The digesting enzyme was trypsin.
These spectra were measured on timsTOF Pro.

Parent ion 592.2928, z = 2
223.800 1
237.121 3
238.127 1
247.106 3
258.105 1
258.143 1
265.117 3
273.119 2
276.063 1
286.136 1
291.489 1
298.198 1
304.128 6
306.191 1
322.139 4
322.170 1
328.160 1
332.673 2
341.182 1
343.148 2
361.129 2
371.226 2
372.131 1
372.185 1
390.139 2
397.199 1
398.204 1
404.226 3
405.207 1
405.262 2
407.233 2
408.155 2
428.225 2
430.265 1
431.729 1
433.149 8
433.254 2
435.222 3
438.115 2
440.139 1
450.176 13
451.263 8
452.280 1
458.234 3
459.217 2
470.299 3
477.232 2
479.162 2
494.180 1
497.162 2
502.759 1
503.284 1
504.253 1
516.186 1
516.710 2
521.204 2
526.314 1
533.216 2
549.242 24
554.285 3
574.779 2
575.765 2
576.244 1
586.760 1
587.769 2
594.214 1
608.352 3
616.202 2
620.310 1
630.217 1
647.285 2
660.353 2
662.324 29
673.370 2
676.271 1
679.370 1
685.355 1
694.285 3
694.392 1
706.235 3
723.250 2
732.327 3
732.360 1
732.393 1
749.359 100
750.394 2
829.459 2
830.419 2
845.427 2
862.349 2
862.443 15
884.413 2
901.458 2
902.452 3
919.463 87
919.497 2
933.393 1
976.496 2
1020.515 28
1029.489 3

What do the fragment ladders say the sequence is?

The precursor appears at m/z 592.2928 with charge 2+; its neutral mass is 1182.571 Da.

y ladder from the C-terminus, baseline water + proton = 19.018:
y 450.176: +431.158 = a stretch that the mass alone does not identify
y 549.242: +99.066 = V
y 662.324: +113.082 = L/I
y 749.359: +87.035 = S
y 862.443: +113.084 = L/I
y 919.463: +57.020 = G
y 1020.515: +101.052 = T
Spacing between the final y ion and MH+: 163.06 = Y

b series from the N-terminal end, starting value H+ (1.007):
b2 265.117: +264.110 = a gap that could be T + Y
b3 322.139: +57.022 = G
b4 435.222: +113.083 = L/I

The steps fix YTGLSLV<gap 431.158>, where a mass stands for residues that they leave open. Mass does not tell L from I, so L stands for either.

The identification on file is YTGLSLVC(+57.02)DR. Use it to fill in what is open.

Gap 431.158 -> C(+57.02)DR (431.159)
The peptide's calculated mass is 1182.570 Da.

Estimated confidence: 0.99
Peak identities:
450.176 → y(3)
549.242 → y(4)
662.324 → y(5)
749.359 → y(6)
862.443 → y(7)
431.729 → y(7)++
919.463 → y(8)
1020.515 → y(9)
265.117 → b(2)
322.139 → b(3)
435.222 → b(4)
273.119 → y(2)-NH3
433.149 → y(3)-NH3
732.327 → y(6)-NH3
845.427 → y(7)-NH3
901.458 → y(8)-H2O
247.106 → b(2)-H2O
304.128 → b(3)-H2O
237.121 → a(2)
258.143 → internal-GLS
276.063 → internal-C(+57.02)D
371.226 → internal-GLSL